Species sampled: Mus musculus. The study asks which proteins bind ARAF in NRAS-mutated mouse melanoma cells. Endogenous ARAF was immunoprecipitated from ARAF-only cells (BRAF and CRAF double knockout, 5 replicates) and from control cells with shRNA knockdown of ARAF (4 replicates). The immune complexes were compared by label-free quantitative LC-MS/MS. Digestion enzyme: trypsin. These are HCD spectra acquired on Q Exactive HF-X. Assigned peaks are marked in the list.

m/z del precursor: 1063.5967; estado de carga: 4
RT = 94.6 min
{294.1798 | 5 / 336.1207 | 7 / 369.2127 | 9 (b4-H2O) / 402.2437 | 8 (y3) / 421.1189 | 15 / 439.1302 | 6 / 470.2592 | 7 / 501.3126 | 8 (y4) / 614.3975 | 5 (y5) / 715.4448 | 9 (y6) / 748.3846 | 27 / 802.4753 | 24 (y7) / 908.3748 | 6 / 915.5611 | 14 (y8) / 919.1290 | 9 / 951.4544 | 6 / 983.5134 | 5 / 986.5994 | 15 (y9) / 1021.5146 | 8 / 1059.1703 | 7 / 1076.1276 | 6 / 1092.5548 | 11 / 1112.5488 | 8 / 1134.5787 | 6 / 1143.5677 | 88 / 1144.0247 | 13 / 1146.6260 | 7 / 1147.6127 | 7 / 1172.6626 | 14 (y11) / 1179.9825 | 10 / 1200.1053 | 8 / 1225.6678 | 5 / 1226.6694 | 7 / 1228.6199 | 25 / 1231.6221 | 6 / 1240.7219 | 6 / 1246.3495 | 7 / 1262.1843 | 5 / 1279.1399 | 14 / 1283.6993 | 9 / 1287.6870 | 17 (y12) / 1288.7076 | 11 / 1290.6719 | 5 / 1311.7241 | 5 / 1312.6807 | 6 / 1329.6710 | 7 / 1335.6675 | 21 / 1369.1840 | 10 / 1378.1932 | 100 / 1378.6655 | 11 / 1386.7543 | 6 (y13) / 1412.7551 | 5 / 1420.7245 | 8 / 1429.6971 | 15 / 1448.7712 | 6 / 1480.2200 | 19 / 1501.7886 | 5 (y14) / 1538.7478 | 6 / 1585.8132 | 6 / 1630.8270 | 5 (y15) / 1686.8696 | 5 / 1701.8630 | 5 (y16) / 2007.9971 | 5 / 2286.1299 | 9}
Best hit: ISSVQSIVPALEIANAHRKPLVIIAEDVDGEALSTLVLNR (0.90)
Modifications: none; Formula: C188H320N52O59; Theoretical neutral mass: 4250.3638 Da; Error: -1.4 ppm; Share of listed intensity explained: 19%; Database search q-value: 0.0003; Protein: 60 kDa heat shock protein, mitochondrial (Hspd1, P63038); Residues: 251-290; Protein's organism: Mus musculus; Order not fixed by the main ion series: I1-I24, G30-E31, L38-R40